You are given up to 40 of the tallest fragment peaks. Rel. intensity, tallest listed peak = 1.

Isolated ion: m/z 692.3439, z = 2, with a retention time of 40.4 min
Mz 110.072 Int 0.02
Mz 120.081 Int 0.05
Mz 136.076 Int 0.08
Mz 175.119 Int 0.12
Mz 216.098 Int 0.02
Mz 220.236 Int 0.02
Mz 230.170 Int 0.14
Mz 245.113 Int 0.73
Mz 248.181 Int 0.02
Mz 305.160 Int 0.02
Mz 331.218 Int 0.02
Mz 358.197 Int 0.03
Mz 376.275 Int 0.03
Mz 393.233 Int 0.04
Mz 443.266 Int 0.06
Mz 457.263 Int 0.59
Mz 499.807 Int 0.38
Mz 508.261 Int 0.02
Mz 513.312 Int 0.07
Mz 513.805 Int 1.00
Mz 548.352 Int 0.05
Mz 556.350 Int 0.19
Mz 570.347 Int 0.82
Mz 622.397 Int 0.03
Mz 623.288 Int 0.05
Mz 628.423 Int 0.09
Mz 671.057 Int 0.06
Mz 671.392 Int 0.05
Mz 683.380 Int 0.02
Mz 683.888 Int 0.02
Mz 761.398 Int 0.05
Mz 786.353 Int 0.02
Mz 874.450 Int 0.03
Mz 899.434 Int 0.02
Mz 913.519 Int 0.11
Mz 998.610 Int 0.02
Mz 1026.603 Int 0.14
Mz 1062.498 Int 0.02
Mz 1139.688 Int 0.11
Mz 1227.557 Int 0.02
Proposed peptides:
  [+229.1629]-YDDYLYFR - very likely
Modified residues: a TMT 6/10/11-plex tag on the N-terminus; Molecular formula: C64[13C]4H91N12[15N]O18; Calculated monoisotopic mass: 1382.6710 Da; Intensity explained: 11%; Bonds covered: 7 of 7; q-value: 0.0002; Protein's organism: Oceanidesulfovibrio marinus; Precursor neutral mass: 1382.673 Da; Order not shown by the fragments: none
Fragment annotation: 175.12 = y1; 761.40 = y5; 393.23 = b1; 508.26 = b2; 623.29 = b3; 786.35 = b4; 899.43 = b5; 1062.50 = b6; 305.16 = y2-17; 120.08 = imm(F); 136.08 = imm(Y); 230.17 = cleaved tag

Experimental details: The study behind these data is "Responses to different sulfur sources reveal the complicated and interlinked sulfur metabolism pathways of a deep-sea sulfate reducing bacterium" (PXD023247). Sample organism: Oceanidesulfovibrio marinus. Sample details: run type: fraction series; strain: CS1; material: cells. Cleaved with trypsin. Instrument: Q Exactive Plus; fragmentation: HCD.